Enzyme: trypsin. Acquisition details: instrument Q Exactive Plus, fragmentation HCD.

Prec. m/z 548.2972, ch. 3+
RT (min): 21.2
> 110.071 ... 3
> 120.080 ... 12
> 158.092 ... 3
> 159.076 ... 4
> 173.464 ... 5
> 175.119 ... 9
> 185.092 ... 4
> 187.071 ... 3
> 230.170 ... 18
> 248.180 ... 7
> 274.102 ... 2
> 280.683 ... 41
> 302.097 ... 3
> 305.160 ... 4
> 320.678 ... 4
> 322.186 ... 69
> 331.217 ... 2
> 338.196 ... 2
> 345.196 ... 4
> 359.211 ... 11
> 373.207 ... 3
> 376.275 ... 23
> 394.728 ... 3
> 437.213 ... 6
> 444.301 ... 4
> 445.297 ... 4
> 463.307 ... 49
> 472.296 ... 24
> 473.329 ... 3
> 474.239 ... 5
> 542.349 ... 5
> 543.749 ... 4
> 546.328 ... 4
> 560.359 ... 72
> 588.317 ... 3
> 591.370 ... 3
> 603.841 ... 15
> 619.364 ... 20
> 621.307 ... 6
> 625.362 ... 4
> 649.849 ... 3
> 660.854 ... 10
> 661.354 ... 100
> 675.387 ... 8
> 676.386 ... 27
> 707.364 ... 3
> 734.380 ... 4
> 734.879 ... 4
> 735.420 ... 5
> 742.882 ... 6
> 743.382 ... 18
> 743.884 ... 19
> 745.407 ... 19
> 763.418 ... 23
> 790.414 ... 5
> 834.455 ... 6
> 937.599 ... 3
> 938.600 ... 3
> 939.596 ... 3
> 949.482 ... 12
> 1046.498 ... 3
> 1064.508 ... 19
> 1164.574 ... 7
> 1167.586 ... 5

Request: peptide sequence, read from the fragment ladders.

The precursor appears at m/z 548.2972 with charge 3+; its neutral mass is 1641.870 Da.

Take water plus a proton (19.018) as the start and read the y series from the C-terminus:
y1 175.119: +156.101 = R
y2 322.186: +147.067 = F
y3 437.213: +115.027 = D
How far from the last y ion to MH+? 1205.66 = a gap of unknown composition

b ladder, starting at 1.007 for a proton, read from the N-terminus:
b1 345.196: +344.189 = a mass that would fit D, after taking off the terminal +229.16
b2 474.239: +129.043 = E
b3 621.307: +147.068 = F

Joining the ladders at b 621.307 and y 437.213: 585.36 = a gap of unknown composition

So far the sequence reads {344.189}EF{585.36}DFR, with masses in place of the unread parts.

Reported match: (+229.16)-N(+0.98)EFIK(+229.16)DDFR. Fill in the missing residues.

Gap 344.189 -> (+229.16)-N(+0.98) (344.190)
Gap 585.36 -> IK(+229.16)D (585.369)
Total: 1641.877 Da calculated, 1641.870 Da from the precursor.

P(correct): 99%
What each peak is: 661.354 [b7++] | 322.186 [y2] | 230.170 [whole tag] | 603.841 [b6++] | 120.080 [imm. F] | 175.119 [y1] | 437.213 [y3] | 621.307 [b3] | 474.239 [b2] | 345.196 [b1] | 546.328 [b5++] | 305.160 [y2-NH3] | 158.092 [y1-NH3] | 649.849 [y8++] | 588.317 [internal K(+229.16)DD]